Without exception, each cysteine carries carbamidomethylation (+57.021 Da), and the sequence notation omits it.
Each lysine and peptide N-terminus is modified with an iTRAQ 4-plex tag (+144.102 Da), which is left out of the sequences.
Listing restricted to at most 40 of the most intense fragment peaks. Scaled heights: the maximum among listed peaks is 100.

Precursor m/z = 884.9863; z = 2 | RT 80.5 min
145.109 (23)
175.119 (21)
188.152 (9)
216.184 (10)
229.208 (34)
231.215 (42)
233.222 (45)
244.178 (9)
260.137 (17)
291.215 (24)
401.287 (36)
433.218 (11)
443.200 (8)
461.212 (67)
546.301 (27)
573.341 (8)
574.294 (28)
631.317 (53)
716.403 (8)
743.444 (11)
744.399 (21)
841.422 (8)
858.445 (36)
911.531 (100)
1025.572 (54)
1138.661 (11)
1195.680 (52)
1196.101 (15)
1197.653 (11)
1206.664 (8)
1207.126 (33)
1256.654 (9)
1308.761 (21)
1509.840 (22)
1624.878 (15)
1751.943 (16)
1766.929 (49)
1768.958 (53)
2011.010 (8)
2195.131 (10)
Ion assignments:
145.109  whole tag
175.119  y_1
260.137  b_1
401.287  y_3
433.218  a_3
443.200  b_3-18
461.212  b_3
546.301  a_4
573.341  y_5
574.294  b_4
631.317  b_5
716.403  a_6
743.444  y_7
744.399  b_6
841.422  b_7-17
858.445  b_7
911.531  y_9
1025.572  y_10
1138.661  y_11
1195.680  y_12
1308.761  y_13
1509.840  y_15
1768.958  p
Interpretation: DSNLGLNPAAVGDLIR (99%)
Mass error: -1.2 ppm | Share of listed intensity explained: 67% | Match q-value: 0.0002 | Protein: Ribosome-recycling factor (frr, Q5F5X3) | Observed mass: 1767.958 Da | Order taken from the database: S2-N3, P8-A9, A10-V11, G12-D13

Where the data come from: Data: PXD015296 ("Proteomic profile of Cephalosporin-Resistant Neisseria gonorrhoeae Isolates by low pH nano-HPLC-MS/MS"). Source species: Neisseria gonorrhoeae. Recorded for this sample: material: cells; medium: GC agar; time: 20 h growth; extract: whole-cell lysate, tryptic peptides; itraq channels: reference strain ATCC 49226 (114) and three cephalosporin-resistant clinical isolates (115, 116, 117). The digest was prepared with trypsin. Measured on Q Exactive.